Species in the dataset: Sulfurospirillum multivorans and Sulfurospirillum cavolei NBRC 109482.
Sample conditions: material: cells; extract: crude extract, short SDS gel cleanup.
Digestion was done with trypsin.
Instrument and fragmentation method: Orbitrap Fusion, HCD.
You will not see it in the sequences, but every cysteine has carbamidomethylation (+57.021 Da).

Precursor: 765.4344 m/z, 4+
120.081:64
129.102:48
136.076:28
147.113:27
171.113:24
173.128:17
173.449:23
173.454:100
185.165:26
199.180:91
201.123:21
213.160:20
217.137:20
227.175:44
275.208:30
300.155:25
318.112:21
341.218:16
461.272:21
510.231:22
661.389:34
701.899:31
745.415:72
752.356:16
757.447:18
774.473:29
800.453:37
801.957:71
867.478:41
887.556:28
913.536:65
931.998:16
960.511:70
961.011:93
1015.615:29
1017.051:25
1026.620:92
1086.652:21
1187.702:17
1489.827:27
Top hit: LITSDKVVGIIGEMISTNTAQIISIADKK
Certainty: very high
Competing matches: nothing close
Modified residues: none
Formula: C134H236N34O44S
Calculated monoisotopic mass: 3057.6995 Da
Error: +2.9 ppm
Taxon: Sulfurospirillum multivorans
Interpreted peaks: [(129.102, "y1-H2O"), (147.113, "y1"), (171.113, "GI internal"), (173.128, "IS-CO internal"), (199.180, "a2"), (201.123, "IS internal"), (227.175, "b2"), (275.208, "y2"), (300.155, "IGE internal"), (318.112, "GEM internal"), (341.218, "GIIG internal"), (461.272, "y4"), (661.389, "y6"), (701.899, "y13^2"), (745.415, "y14^2"), (757.447, "b7"), (774.473, "y7"), (801.957, "y15^2"), (867.478, "y16^2"), (887.556, "y8"), (913.536, "b9"), (931.998, "y17^2"), (960.511, "y18^2"), (961.011, "y18^2 13C"), (1015.615, "y9"), (1017.051, "y19^2"), (1026.620, "b10"), (1086.652, "y10"), (1187.702, "y11"), (1489.827, "y14")]